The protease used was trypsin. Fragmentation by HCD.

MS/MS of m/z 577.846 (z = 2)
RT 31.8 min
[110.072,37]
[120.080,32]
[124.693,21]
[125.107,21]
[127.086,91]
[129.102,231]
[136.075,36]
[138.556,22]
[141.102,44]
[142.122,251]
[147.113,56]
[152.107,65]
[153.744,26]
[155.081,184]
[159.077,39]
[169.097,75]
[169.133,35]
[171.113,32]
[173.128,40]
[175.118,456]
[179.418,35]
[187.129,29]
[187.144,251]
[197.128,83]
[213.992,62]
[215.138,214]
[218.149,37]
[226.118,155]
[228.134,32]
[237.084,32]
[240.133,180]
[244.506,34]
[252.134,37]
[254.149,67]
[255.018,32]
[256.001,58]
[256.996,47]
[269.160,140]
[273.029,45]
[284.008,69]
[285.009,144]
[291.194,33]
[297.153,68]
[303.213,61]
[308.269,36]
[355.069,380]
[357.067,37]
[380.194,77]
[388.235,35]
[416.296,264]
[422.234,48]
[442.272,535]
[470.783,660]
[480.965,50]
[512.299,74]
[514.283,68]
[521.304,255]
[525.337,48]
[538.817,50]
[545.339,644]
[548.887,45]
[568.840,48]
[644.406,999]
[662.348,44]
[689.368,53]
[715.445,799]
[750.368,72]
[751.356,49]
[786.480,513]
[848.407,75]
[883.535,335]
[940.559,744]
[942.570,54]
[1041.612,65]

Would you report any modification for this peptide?
The answer is no.

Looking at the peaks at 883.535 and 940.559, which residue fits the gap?
Measured gap 57.024 versus residue mass 57.021: a match to glycine (G).

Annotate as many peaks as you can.
| m/z | ion |
|---|---|
| 175.118 | y1 |
| 303.213 | y2 |
| 416.296 | y3 |
| 545.339 | y4 |
| 644.406 | y5 |
| 715.445 | y6 |
| 786.480 | y7 |
| 883.535 | y8 |
| 442.272 | y8++ |
| 940.559 | y9 |
| 470.783 | y9++ |
| 1041.612 | y10 |
| 521.304 | y10++ |
| 215.138 | b2 |
| 512.299 | y10-H2O++ |
| 197.128 | b2-H2O |
| 254.149 | b3-H2O |
| 422.234 | b5-H2O |
| 187.144 | a2 |
| 568.840 | precursor-H2O++ |
| 127.086 | GP-CO internal |
| 141.102 | PA-CO internal |
| 155.081 | GP internal |
| 159.077 | TG internal |
| 169.097 | PA internal |
| 171.113 | AV internal |
| 226.118 | GPA internal |
| 240.133 | PAA internal |
| 297.153 | GPAA internal |

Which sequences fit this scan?
- LTGPAAVELKR	confident, 99%

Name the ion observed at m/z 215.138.
m/z 215.138 is due to b2, that is, the first 2 residues (LT), charge 1+.

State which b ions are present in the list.
b2.

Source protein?
Apoptosis-stimulating of p53 protein 1 (PPP1R13B, Q96KQ4), residues 260 to 270.

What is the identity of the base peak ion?
m/z 644.406 is assigned as y5, that is, the last 5 residues (VELKR), charge 1+.